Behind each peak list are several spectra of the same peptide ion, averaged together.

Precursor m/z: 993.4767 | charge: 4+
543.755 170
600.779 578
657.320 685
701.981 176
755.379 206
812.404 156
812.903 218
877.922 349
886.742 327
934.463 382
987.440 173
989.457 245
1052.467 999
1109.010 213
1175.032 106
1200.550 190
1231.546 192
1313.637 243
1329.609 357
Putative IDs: {"TRPVGMSEEVNLPVNMLPVTYPQSHNYQQDDFHK": "60%"}
Peak identities:
543.755 170 b(10)++
600.779 578 b(11)++
657.320 685 b(12)++
701.981 176 y(17)+++
755.379 206 b(14)++
812.404 156 b(15)++
812.903 218 b(15)++ iso1
877.922 349 b(16)++
886.742 327 y(22)+++
934.463 382 b(17)++
987.440 173 b(9)
989.457 245 ?
1052.467 999 y(17)++
1109.010 213 y(18)++
1175.032 106 ?
1200.550 190 b(11)
1231.546 192 y(20)++
1313.637 243 b(12)
1329.609 357 y(22)++

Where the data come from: The sample under study is from Zea mays. MS/MS fragmentation: CID.